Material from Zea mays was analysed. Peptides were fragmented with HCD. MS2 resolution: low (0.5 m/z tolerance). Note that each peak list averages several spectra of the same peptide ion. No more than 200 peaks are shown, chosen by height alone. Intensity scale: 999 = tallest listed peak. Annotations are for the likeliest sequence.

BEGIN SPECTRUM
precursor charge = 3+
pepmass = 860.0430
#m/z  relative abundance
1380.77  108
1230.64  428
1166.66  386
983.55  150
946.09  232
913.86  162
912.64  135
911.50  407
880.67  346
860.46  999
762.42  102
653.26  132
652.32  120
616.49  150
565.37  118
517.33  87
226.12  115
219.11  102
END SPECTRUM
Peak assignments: 911.50 y_8, 565.37 y_10^2, 1230.64 y_11, 880.67 y_16^2, 946.09 y_17^2, 912.64 y_8 isotope
Ranked matches:
1. ESNQQTMSDLDVTM[Oxidation]AEANTSHPR - possible, 60%